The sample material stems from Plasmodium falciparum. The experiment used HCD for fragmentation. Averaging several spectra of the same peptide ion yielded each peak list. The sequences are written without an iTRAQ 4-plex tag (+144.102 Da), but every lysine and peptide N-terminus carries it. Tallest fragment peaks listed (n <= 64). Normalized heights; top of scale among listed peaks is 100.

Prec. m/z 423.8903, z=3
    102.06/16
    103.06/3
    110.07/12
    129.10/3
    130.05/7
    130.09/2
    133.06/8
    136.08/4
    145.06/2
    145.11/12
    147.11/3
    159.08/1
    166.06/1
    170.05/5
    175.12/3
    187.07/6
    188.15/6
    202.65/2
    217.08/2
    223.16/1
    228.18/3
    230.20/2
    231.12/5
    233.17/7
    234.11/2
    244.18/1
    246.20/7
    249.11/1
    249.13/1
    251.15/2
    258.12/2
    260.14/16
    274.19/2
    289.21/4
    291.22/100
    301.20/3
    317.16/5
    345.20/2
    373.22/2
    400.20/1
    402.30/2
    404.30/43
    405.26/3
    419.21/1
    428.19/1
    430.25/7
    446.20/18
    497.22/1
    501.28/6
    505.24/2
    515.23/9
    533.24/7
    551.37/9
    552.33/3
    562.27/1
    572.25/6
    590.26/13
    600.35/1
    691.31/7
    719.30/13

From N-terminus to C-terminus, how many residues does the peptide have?
A total of 9 residues.

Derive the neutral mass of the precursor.
Subtract 1.00728 from the m/z and multiply the result by 3: 1268.649 Da.

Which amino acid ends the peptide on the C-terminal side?
Lysine, written K.

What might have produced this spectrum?
DGESGEFLK
Certainty: 99%

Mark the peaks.
y1 = 291.22 | y2 = 404.30 | y2++ = 202.65 | y3 = 551.37 | b1 = 260.14 | b2 = 317.16 | b3 = 446.20 | b4 = 533.24 | b5 = 590.26 | b6 = 719.30 | y1-NH3 = 274.19 | b3-H2O = 428.19 | b4-H2O = 515.23 | b5-H2O = 572.25 | a4 = 505.24 | a5 = 562.27 | a6 = 691.31 | internal SG = 145.06 | internal GE-CO = 159.08 | internal GE = 187.07 | internal ES = 217.08 | Imm-E = 102.06 | whole tag = 145.11